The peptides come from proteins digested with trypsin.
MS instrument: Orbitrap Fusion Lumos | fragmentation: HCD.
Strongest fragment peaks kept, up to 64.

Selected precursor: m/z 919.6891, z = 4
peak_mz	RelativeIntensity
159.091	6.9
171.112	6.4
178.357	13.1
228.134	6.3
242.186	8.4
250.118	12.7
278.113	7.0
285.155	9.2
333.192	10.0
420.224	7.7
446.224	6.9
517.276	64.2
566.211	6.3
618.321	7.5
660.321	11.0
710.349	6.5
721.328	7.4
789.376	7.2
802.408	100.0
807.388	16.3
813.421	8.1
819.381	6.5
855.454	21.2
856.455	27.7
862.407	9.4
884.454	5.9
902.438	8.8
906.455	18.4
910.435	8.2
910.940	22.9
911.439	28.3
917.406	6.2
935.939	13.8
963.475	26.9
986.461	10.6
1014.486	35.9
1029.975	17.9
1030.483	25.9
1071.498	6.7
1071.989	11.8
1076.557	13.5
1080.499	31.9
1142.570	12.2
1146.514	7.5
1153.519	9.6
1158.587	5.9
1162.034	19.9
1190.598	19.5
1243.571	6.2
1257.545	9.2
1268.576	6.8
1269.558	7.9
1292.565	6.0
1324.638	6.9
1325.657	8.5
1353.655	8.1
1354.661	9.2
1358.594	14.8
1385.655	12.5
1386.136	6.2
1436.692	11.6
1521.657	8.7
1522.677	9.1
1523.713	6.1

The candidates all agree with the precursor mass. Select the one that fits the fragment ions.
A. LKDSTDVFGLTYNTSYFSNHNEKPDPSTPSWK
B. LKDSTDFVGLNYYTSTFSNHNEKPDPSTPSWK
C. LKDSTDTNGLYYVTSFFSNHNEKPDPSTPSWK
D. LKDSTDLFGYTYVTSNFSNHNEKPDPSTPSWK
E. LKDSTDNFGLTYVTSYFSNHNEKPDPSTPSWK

Option B. Matched b and y ions per candidate: 15 for A, 23 for B, 12 for C, 13 for D and 12 for E.

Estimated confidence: high, 99%
Ions assigned:
m/z 333.192: y2
m/z 420.224: y3
m/z 517.276: y4
m/z 618.321: y5
m/z 802.408: y7
m/z 1014.486: y9
m/z 1142.570: y10
m/z 1385.655: y12
m/z 862.407: y15 2+
m/z 935.939: y16 2+
m/z 986.461: y17 2+
m/z 1029.975: y18 2+
m/z 1080.499: y19 2+
m/z 1162.034: y20 2+
m/z 1243.571: y21 2+
m/z 242.186: b2
m/z 660.321: b6
m/z 807.388: b7
m/z 906.455: b8
m/z 963.475: b9
m/z 1076.557: b10
m/z 1190.598: b11
m/z 1353.655: b12
m/z 1071.498: y19-H2O 2+
m/z 1071.989: y19-NH3 2+
m/z 1153.519: y20-NH3 2+
m/z 789.376: b7-H2O
m/z 171.112: internal GL
m/z 228.134: internal LN
m/z 250.118: internal NY-CO
m/z 278.113: internal NY
m/z 285.155: internal GLN
m/z 159.091: imm(W)
m/z 1030.483: y18 2+ 13C
m/z 1354.661: b12 13C